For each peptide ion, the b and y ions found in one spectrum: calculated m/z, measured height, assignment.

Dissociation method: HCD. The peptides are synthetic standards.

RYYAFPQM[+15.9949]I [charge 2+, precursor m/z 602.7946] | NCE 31
m/z: 701.341 rel: 100 annotation: b5
m/z: 926.452 rel: 33 annotation: b7
m/z: 504.249 rel: 22 annotation: y4
m/z: 279.137 rel: 21 annotation: y2
m/z: 554.272 rel: 19 annotation: b4
m/z: 537.247 rel: 5 annotation: b8++
m/z: 483.235 rel: 4 annotation: b3
m/z: 798.393 rel: 3 annotation: b6
m/z: 1073.487 rel: 3 annotation: b8
m/z: 132.102 rel: 2 annotation: y1
m/z: 320.172 rel: 2 annotation: b2
m/z: 399.700 rel: 2 annotation: b6++
m/z: 407.196 rel: 2 annotation: y3
m/z: 463.730 rel: 2 annotation: b7++
m/z: 651.317 rel: 2 annotation: y5

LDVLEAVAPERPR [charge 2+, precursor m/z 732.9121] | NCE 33
m/z: 618.857 rel: 100 annotation: y11++
m/z: 328.187 rel: 32 annotation: b3
m/z: 448.259 rel: 24 annotation: y8++
m/z: 654.368 rel: 24 annotation: y5
m/z: 725.405 rel: 24 annotation: y6
m/z: 175.119 rel: 16 annotation: y1
m/z: 229.118 rel: 16 annotation: b2
m/z: 272.172 rel: 16 annotation: y2
m/z: 428.273 rel: 16 annotation: y3
m/z: 824.474 rel: 16 annotation: y7
m/z: 895.511 rel: 16 annotation: y8
m/z: 1024.553 rel: 16 annotation: y9
m/z: 569.322 rel: 12 annotation: y10++
m/z: 641.350 rel: 12 annotation: b6
m/z: 512.780 rel: 8 annotation: y9++
m/z: 570.313 rel: 8 annotation: b5
m/z: 676.370 rel: 8 annotation: y12++
m/z: 441.271 rel: 4 annotation: b4
m/z: 740.419 rel: 4 annotation: b7
m/z: 1137.637 rel: 4 annotation: y10

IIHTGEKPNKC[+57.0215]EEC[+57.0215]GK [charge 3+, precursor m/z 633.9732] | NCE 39
m/z: 1121.471 rel: 100 annotation: y9
m/z: 364.165 rel: 62 annotation: y3
m/z: 768.843 rel: 53 annotation: y13++
m/z: 364.234 rel: 51 annotation: b3
m/z: 204.134 rel: 49 annotation: y2
m/z: 782.281 rel: 47 annotation: y6
m/z: 493.208 rel: 33 annotation: y4
m/z: 718.319 rel: 31 annotation: y12++
m/z: 622.250 rel: 25 annotation: y5
m/z: 910.376 rel: 22 annotation: y7
m/z: 561.239 rel: 19 annotation: y9++
m/z: 625.287 rel: 19 annotation: y10++
m/z: 147.113 rel: 18 annotation: y1
m/z: 837.372 rel: 14 annotation: y14++
m/z: 1024.419 rel: 13 annotation: y8
m/z: 1249.566 rel: 11 annotation: y10
m/z: 227.175 rel: 9 annotation: b2

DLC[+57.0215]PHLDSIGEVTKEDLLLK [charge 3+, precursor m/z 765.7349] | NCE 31
m/z: 954.028 rel: 100 annotation: y17++
m/z: 147.113 rel: 60 annotation: y1
m/z: 959.577 rel: 47 annotation: y8
m/z: 260.197 rel: 41 annotation: y2
m/z: 229.118 rel: 37 annotation: b2
m/z: 905.501 rel: 35 annotation: y16++
m/z: 730.435 rel: 33 annotation: y6
m/z: 1237.552 rel: 33 annotation: b11
m/z: 858.529 rel: 28 annotation: y7
m/z: 389.149 rel: 27 annotation: b3
m/z: 836.972 rel: 25 annotation: y15++
m/z: 1108.509 rel: 23 annotation: b10
m/z: 938.404 rel: 21 annotation: b8
m/z: 1244.710 rel: 21 annotation: y11
m/z: 480.292 rel: 19 annotation: y8++
m/z: 486.365 rel: 19 annotation: y4
m/z: 622.858 rel: 19 annotation: y11++
m/z: 529.826 rel: 17 annotation: y9++
m/z: 623.261 rel: 16 annotation: b5
m/z: 1336.620 rel: 15 annotation: b12
m/z: 780.430 rel: 13 annotation: y14++
m/z: 736.345 rel: 12 annotation: b6
m/z: 1058.646 rel: 12 annotation: y9
m/z: 847.906 rel: 11 annotation: b15++
m/z: 961.962 rel: 11 annotation: b17++
m/z: 1051.488 rel: 11 annotation: b9
m/z: 373.281 rel: 9 annotation: y3
m/z: 601.392 rel: 9 annotation: y5
m/z: 1018.504 rel: 9 annotation: b18++
m/z: 1034.043 rel: 9 annotation: y18++
m/z: 429.768 rel: 8 annotation: y7++
m/z: 722.917 rel: 7 annotation: y13++
m/z: 1559.853 rel: 7 annotation: y14
m/z: 1672.937 rel: 5 annotation: y15
m/z: 594.348 rel: 4 annotation: y10++
m/z: 783.385 rel: 4 annotation: b14++
m/z: 1437.668 rel: 4 annotation: b13

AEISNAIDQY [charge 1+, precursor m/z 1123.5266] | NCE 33
m/z: 586.283 rel: 100 annotation: b6
m/z: 201.087 rel: 38 annotation: b2
m/z: 314.171 rel: 26 annotation: b3
m/z: 515.246 rel: 21 annotation: b5
m/z: 401.203 rel: 12 annotation: b4
m/z: 310.140 rel: 8 annotation: y2
m/z: 425.167 rel: 7 annotation: y3
m/z: 699.367 rel: 7 annotation: b7
m/z: 814.394 rel: 3 annotation: b8
m/z: 538.251 rel: 2 annotation: y4

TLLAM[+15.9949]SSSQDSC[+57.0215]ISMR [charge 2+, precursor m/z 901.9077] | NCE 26
m/z: 1257.520 rel: 100 annotation: y11
m/z: 393.191 rel: 74 annotation: y3
m/z: 215.139 rel: 69 annotation: b2
m/z: 1083.456 rel: 64 annotation: y9
m/z: 794.842 rel: 58 annotation: y14++
m/z: 328.223 rel: 54 annotation: b3
m/z: 1170.488 rel: 54 annotation: y10
m/z: 1475.592 rel: 49 annotation: y13
m/z: 1404.555 rel: 48 annotation: y12
m/z: 738.300 rel: 46 annotation: y13++
m/z: 868.365 rel: 38 annotation: y7
m/z: 996.424 rel: 28 annotation: y8
m/z: 753.338 rel: 27 annotation: y6
m/z: 702.781 rel: 25 annotation: y12++
m/z: 506.276 rel: 23 annotation: y4
m/z: 399.260 rel: 22 annotation: b4
m/z: 546.296 rel: 20 annotation: b5
m/z: 666.306 rel: 11 annotation: y5
m/z: 175.119 rel: 8 annotation: y1

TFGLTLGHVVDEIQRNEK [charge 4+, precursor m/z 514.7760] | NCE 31
m/z: 712.368 rel: 100 annotation: y12++
m/z: 819.434 rel: 76 annotation: y14++
m/z: 603.327 rel: 55 annotation: y16+++
m/z: 768.910 rel: 49 annotation: y13++
m/z: 546.625 rel: 47 annotation: y14+++
m/z: 683.857 rel: 24 annotation: y11++
m/z: 249.123 rel: 22 annotation: b2
m/z: 615.328 rel: 20 annotation: y10++
m/z: 458.746 rel: 16 annotation: y7++
m/z: 512.943 rel: 16 annotation: y13+++
m/z: 674.358 rel: 16 annotation: y5
m/z: 584.320 rel: 14 annotation: y15+++
m/z: 1031.512 rel: 14 annotation: y8
m/z: 147.113 rel: 12 annotation: y1
m/z: 394.225 rel: 12 annotation: y6++
m/z: 565.794 rel: 12 annotation: y9++
m/z: 916.485 rel: 12 annotation: y7
m/z: 1130.580 rel: 12 annotation: y9
m/z: 306.145 rel: 10 annotation: b3
m/z: 456.241 rel: 10 annotation: y11+++
m/z: 475.248 rel: 10 annotation: y12+++
m/z: 1229.648 rel: 10 annotation: y10
m/z: 546.299 rel: 8 annotation: y4
m/z: 787.442 rel: 8 annotation: y6
m/z: 904.487 rel: 8 annotation: y16++
m/z: 652.350 rel: 6 annotation: y17+++
m/z: 516.259 rel: 2 annotation: y8++

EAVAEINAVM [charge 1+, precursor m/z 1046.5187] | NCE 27
m/z: 798.399 rel: 100 annotation: b8
m/z: 500.235 rel: 78 annotation: b5
m/z: 300.155 rel: 36 annotation: b3
m/z: 613.319 rel: 34 annotation: b6
m/z: 371.193 rel: 29 annotation: b4
m/z: 727.362 rel: 25 annotation: b7
m/z: 201.087 rel: 19 annotation: b2
m/z: 897.468 rel: 19 annotation: b9

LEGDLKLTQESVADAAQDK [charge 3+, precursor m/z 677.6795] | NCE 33
m/z: 718.337 rel: 100 annotation: y7
m/z: 243.134 rel: 68 annotation: b2
m/z: 532.273 rel: 52 annotation: y5
m/z: 647.299 rel: 47 annotation: y6
m/z: 904.437 rel: 35 annotation: y9
m/z: 461.235 rel: 32 annotation: y4
m/z: 817.405 rel: 29 annotation: y8
m/z: 885.449 rel: 25 annotation: b17++
m/z: 262.140 rel: 23 annotation: y2
m/z: 147.113 rel: 22 annotation: y1
m/z: 1033.480 rel: 22 annotation: y10
m/z: 894.952 rel: 21 annotation: y17++
m/z: 1262.586 rel: 20 annotation: y12
m/z: 390.198 rel: 18 annotation: y3
m/z: 415.182 rel: 16 annotation: b4
m/z: 752.386 rel: 16 annotation: y14++
m/z: 998.552 rel: 16 annotation: b9
m/z: 959.474 rel: 13 annotation: y18++
m/z: 769.445 rel: 12 annotation: b7
m/z: 656.361 rel: 11 annotation: b6
m/z: 808.928 rel: 9 annotation: y15++
m/z: 300.155 rel: 5 annotation: b3
m/z: 1375.670 rel: 5 annotation: y13
m/z: 870.493 rel: 4 annotation: b8
m/z: 1214.626 rel: 4 annotation: b11
m/z: 564.301 rel: 3 annotation: b10++
m/z: 1161.538 rel: 3 annotation: y11

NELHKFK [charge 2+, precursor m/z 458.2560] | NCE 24
m/z: 672.419 rel: 100 annotation: y5
m/z: 244.093 rel: 84 annotation: b2
m/z: 559.335 rel: 74 annotation: y4
m/z: 422.276 rel: 30 annotation: y3
m/z: 294.181 rel: 29 annotation: y2
m/z: 147.113 rel: 28 annotation: y1
m/z: 357.177 rel: 26 annotation: b3
m/z: 769.399 rel: 26 annotation: b6
m/z: 401.235 rel: 23 annotation: y6++
m/z: 622.331 rel: 21 annotation: b5
m/z: 494.236 rel: 19 annotation: b4
m/z: 336.713 rel: 16 annotation: y5++
m/z: 801.462 rel: 9 annotation: y6
m/z: 280.171 rel: 3 annotation: y4++
m/z: 385.203 rel: 3 annotation: b6++

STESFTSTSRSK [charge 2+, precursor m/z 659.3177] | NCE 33
m/z: 766.405 rel: 100 annotation: y7
m/z: 665.358 rel: 64 annotation: y6
m/z: 1000.506 rel: 64 annotation: y9
m/z: 147.113 rel: 56 annotation: y1
m/z: 913.474 rel: 54 annotation: y8
m/z: 565.278 rel: 29 annotation: y10++
m/z: 1129.548 rel: 28 annotation: y10
m/z: 189.087 rel: 27 annotation: b2
m/z: 578.326 rel: 21 annotation: y5
m/z: 500.757 rel: 18 annotation: y9++
m/z: 405.162 rel: 16 annotation: b4
m/z: 318.130 rel: 14 annotation: b3
m/z: 457.241 rel: 10 annotation: y8++
m/z: 615.802 rel: 10 annotation: y11++
m/z: 477.278 rel: 9 annotation: y4
m/z: 1171.523 rel: 9 annotation: b11
m/z: 383.706 rel: 8 annotation: y7++
m/z: 234.145 rel: 6 annotation: y2
m/z: 390.246 rel: 2 annotation: y3
m/z: 1084.491 rel: 2 annotation: b10

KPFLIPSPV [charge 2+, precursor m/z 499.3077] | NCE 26
m/z: 215.139 rel: 100 annotation: y2
m/z: 783.476 rel: 73 annotation: b7
m/z: 599.392 rel: 32 annotation: b5
m/z: 399.224 rel: 11 annotation: y4
m/z: 486.307 rel: 9 annotation: b4
m/z: 880.529 rel: 8 annotation: b8
m/z: 118.086 rel: 6 annotation: y1
m/z: 512.308 rel: 5 annotation: y5
m/z: 302.171 rel: 4 annotation: y3
m/z: 226.155 rel: 3 annotation: b2
m/z: 440.768 rel: 3 annotation: b8++
m/z: 696.444 rel: 3 annotation: b6
m/z: 373.223 rel: 2 annotation: b3

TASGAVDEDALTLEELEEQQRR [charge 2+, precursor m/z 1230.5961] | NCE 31
m/z: 807.926 rel: 100 annotation: y13++
m/z: 929.961 rel: 72 annotation: y15++
m/z: 865.439 rel: 14 annotation: y14++
m/z: 716.380 rel: 7 annotation: y5
m/z: 1144.554 rel: 7 annotation: y20++
m/z: 175.119 rel: 6 annotation: y1
m/z: 587.337 rel: 6 annotation: y4
m/z: 958.506 rel: 5 annotation: y7
m/z: 388.183 rel: 4 annotation: b5
m/z: 772.407 rel: 4 annotation: y12++
m/z: 1087.549 rel: 4 annotation: y8
m/z: 715.865 rel: 3 annotation: y11++
m/z: 846.348 rel: 3 annotation: b9
m/z: 987.474 rel: 3 annotation: y16++
m/z: 1072.527 rel: 3 annotation: y18++
m/z: 1101.038 rel: 3 annotation: y19++
m/z: 1030.469 rel: 2 annotation: b11
m/z: 1180.072 rel: 2 annotation: y21++
m/z: 1216.592 rel: 2 annotation: y9
m/z: 1329.676 rel: 2 annotation: y10
m/z: 1430.723 rel: 2 annotation: y11
m/z: 1614.845 rel: 2 annotation: y13
m/z: 602.278 rel: 1 annotation: b7
m/z: 917.385 rel: 1 annotation: b10

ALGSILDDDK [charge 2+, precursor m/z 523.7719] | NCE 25
m/z: 862.415 rel: 100 annotation: y8
m/z: 185.128 rel: 28 annotation: b2
m/z: 605.278 rel: 18 annotation: y5
m/z: 718.362 rel: 10 annotation: y6
m/z: 488.253 rel: 8 annotation: y9++
m/z: 805.394 rel: 8 annotation: y7
m/z: 492.194 rel: 7 annotation: y4
m/z: 329.182 rel: 6 annotation: b4
m/z: 242.150 rel: 5 annotation: b3
m/z: 262.140 rel: 4 annotation: y2
m/z: 147.113 rel: 2 annotation: y1
m/z: 377.167 rel: 2 annotation: y3
m/z: 442.266 rel: 2 annotation: b5